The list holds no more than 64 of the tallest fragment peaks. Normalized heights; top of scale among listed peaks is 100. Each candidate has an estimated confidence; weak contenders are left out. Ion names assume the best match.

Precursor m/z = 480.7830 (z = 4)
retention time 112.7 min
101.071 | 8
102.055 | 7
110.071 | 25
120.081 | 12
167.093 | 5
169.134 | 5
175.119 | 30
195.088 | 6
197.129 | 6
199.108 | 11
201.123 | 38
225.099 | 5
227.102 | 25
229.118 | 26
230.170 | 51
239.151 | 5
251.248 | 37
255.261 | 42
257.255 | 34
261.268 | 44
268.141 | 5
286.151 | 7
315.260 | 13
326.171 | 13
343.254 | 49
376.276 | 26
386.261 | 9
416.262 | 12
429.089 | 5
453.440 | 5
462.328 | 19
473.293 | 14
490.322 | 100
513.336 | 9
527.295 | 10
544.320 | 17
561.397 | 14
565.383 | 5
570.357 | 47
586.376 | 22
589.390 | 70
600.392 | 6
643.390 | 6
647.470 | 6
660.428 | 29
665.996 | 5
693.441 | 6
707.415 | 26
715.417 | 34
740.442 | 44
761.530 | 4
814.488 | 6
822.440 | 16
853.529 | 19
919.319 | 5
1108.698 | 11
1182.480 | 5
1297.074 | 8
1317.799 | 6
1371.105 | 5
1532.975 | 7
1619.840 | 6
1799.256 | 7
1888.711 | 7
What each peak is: immonium E at 102.06; immonium H at 110.07; immonium F at 120.08; tag ion at 230.17; a1 at 315.26; int. PEV at 326.17; b1 at 343.25; y1 at 376.28; a2 at 462.33; b2 at 490.32; y2 at 513.34; a3 at 561.40; y3 at 570.36; b3 at 589.39; b4 at 660.43; y4 at 707.42; y5 at 822.44
Putative IDs:
  (+229.16)-LFVAPEVIDHGHK(+229.16): 99%
Modified residues: a TMT 6/10/11-plex tag on the N-terminus and a TMT 6/10/11-plex tag on K13
Theoretical neutral mass: 1919.1035 Da
Precursor mass error: -0.3 ppm
Intensity explained: 45%
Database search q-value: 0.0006
Source protein: YLP motif-containing protein 1 (MGAL_10B065066, A0A8B6HM73)
Residues: 1165-1177
Neutral mass: 1919.103 Da
Order not shown by the fragments: P5-I8

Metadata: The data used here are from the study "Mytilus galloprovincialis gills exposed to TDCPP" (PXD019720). Organism of origin: Mytilus galloprovincialis. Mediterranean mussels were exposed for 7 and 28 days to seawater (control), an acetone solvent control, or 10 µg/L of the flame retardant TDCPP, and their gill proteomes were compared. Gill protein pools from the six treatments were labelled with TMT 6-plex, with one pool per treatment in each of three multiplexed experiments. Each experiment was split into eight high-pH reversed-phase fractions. Conditions of this sample: run type: fraction series; material: gills; mixed conditions: control, solvent control (acetone) and TDCPP 10 µg/L at 7 and 28 days; extract: high pH reversed-phase peptide fraction; fraction: fraction 6. Enzyme used for proteolysis: trypsin. Spectra from LTQ Orbitrap Elite.